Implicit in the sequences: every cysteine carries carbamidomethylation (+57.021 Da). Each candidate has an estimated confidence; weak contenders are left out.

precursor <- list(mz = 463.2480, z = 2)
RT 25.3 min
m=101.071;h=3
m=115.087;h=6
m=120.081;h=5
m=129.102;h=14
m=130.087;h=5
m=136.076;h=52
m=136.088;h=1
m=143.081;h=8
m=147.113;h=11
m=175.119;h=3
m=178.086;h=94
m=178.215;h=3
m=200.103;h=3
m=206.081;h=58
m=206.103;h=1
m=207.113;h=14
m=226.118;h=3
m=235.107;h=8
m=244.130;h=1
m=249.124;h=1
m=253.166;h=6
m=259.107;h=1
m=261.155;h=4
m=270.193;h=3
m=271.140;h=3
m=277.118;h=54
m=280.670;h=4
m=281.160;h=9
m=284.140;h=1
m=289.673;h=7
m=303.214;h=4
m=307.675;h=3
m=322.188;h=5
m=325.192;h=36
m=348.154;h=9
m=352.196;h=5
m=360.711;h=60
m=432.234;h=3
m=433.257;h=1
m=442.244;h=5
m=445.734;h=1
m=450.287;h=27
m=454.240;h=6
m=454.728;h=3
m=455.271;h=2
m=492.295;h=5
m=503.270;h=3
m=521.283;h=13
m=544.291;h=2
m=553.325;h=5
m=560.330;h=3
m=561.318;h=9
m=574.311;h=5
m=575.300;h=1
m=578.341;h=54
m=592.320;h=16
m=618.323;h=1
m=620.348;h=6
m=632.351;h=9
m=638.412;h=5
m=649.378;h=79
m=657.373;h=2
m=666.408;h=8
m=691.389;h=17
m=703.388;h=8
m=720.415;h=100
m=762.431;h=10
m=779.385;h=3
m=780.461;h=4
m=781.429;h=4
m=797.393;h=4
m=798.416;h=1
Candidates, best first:
1) [+42.0106]-YAAQFRK (80%)
2) another sequence or form (20%)
Precursor neutral mass: 924.481 Da
Peak annotations: y(6) at 720.415; a(1) at 178.086; y(5) at 649.378; y(6)²⁺ at 360.711; b(1) at 206.081; b(2) at 277.118; y(4) at 578.341; imm Y at 136.076; y(5)²⁺ at 325.192; y(1)-H2O at 129.102; y(1) at 147.113; y(4)-NH3 at 561.318; b(3) at 348.154; y(4)-NH3²⁺ at 281.160; y(5)-NH3 at 632.351; int AA at 143.081; y(6)-NH3 at 703.388; y(4)²⁺ at 289.673; int AA-CO at 115.087; precursor-H2O²⁺ at 454.240; imm F at 120.081; y(1)-NH3 at 130.087; y(6)-NH3²⁺ at 352.196; y(2) at 303.214; int AQFR at 503.270; b(6) at 779.385; int AQ at 200.103; int AAQ at 271.140; int QFR at 432.234; imm Q at 101.071; y(4)-H2O at 560.330; y(3)-NH3 at 433.257; a(2) at 249.124; b(2)-H2O at 259.107

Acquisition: Experimental condition: run type: standard; material: synthetic tryptic peptide pool. MS2 spectra: HCD, acquired on Orbitrap Fusion ETD. The peptides are synthetic standards.